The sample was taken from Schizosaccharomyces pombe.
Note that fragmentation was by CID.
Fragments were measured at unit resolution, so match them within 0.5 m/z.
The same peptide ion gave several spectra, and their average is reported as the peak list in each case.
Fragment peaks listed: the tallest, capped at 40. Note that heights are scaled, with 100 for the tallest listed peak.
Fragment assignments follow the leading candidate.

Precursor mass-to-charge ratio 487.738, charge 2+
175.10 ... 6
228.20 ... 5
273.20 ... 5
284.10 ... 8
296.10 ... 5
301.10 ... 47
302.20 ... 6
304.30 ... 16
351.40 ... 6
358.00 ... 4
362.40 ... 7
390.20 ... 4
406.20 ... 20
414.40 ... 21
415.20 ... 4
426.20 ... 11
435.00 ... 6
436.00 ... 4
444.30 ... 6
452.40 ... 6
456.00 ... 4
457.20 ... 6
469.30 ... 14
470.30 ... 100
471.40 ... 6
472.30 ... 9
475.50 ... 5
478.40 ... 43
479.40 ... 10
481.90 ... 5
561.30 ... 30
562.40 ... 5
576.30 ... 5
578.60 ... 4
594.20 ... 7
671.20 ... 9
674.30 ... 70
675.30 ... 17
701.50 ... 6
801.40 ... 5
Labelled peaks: {"y1 +R": 175.10, "y2 +E": 304.30, "y5 +GAE": 561.30, "y6 +L": 674.30, "y7 2+ +H": 406.20, "b2 +YH": 301.10, "b3 +L": 414.40, "b6 +GAE": 671.20, "a2": 273.20, "precursor-H2O 2+": 478.40, "y5 isotope": 562.40, "y6 isotope": 675.30}
Interpretation: YHLGAEER 99%
Chemical formula: C42H63N13O14
Theoretical neutral mass: 973.4617 Da
Bonds covered: 5 of 7
Protein match: Succinate dehydrogenase assembly factor 3, mitochondrial (SPBP23A10.03c, Q9P7Y2)
Residues whose order the peaks leave open: G4-E6